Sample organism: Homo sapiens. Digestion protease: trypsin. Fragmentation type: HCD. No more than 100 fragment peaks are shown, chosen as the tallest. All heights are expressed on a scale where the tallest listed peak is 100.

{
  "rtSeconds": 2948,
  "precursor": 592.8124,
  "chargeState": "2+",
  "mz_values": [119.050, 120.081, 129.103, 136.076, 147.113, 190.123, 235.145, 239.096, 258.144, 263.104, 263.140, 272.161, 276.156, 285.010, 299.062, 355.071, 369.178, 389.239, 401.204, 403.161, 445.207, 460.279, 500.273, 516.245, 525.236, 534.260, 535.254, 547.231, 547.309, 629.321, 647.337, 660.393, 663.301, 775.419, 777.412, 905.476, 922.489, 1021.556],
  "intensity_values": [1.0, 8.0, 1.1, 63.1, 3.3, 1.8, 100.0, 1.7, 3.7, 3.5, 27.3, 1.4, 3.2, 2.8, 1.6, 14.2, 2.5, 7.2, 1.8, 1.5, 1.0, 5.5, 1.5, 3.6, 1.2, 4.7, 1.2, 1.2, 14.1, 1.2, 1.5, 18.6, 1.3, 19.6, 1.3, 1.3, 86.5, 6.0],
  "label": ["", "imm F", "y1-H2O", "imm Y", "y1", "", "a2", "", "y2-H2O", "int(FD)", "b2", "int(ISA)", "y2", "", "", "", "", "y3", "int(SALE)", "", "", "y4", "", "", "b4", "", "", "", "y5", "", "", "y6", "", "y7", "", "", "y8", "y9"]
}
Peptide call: YVFDISALEK
Match confidence: near certain
PTMs: none
Calculated monoisotopic mass: 1183.6125 Da
Matched intensity: 89%
Protein: Growth/differentiation factor 5 (GDF5, P43026)
Protein positions: 222-231
Protein's organism: Homo sapiens
Order not shown by the fragments: none